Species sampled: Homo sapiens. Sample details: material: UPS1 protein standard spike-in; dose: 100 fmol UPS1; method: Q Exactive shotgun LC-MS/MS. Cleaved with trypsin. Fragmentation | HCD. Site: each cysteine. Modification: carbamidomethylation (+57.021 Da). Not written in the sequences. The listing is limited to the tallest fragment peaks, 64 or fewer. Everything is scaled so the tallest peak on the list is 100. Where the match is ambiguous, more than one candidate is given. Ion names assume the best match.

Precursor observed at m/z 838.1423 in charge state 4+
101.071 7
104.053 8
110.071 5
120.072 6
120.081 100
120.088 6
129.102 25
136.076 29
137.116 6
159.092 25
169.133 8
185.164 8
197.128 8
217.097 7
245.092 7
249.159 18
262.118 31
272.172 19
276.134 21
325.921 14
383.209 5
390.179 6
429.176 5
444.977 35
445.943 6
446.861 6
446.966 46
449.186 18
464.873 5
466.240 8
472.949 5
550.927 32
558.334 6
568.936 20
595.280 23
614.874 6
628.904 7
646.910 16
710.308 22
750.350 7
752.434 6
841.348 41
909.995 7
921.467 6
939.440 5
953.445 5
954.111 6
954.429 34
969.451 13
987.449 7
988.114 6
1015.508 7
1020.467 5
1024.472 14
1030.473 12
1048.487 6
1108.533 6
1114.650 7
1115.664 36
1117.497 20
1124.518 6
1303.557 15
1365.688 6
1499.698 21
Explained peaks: {"y4": 466.240, "y5": 595.280, "y6": 710.308, "y7": 841.348, "y8": 954.429, "y9": 1117.497, "y12": 1499.698, "y12++": 750.350, "y24+++": 953.445, "b2": 262.118, "b3": 390.179, "b2-NH3": 245.092, "PV-CO internal": 169.133, "PV internal": 197.128, "PVW internal": 383.209, "immonium Q": 101.071, "immonium M": 104.053, "immonium H": 110.071, "immonium F": 120.081, "immonium Y": 136.076, "immonium W": 159.092}
Putative IDs:
#1 FNQTYQLAHGTAEEKMPVWYIMDEFGSR at M+1	90%
Molecular formula: C151H218N38O45S2 | Calculated monoisotopic mass: 3347.5380 Da | Intensity explained: 45%